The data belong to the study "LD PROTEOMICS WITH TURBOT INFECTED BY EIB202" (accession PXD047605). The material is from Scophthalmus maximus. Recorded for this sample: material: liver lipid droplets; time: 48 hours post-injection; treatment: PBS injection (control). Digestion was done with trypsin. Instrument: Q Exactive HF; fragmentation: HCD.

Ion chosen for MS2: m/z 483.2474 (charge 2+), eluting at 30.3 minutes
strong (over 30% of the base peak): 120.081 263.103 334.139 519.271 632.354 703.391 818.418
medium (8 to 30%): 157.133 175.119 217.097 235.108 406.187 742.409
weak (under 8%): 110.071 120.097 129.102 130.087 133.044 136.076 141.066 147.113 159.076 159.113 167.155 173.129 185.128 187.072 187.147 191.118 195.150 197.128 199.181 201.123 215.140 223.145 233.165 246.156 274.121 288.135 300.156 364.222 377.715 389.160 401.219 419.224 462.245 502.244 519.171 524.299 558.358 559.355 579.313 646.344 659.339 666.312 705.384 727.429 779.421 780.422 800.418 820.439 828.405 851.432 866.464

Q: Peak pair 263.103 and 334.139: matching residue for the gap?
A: Spacing 71.036 -> alanine (A), residue mass 71.037.

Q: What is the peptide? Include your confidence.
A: FN(deam)AILC(cam)AR
Certainty: very strong

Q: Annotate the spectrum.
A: 175.119 is y1, 246.156 is y2, 406.187 is y3, 519.271 is y4, 632.354 is y5, 703.391 is y6, 818.418 is y7, 263.103 is b2, 334.139 is b3, 389.160 is y3-NH3, 502.244 is y4-NH3, 235.108 is a2, 157.133 is internal-AI-CO, 159.076 is internal-N(deam)A-CO, 185.128 is internal-AI, 187.072 is internal-N(deam)A, 274.121 is internal-LC(cam), 300.156 is internal-N(deam)AI, 120.081 is imm. F, 133.044 is imm. C(cam)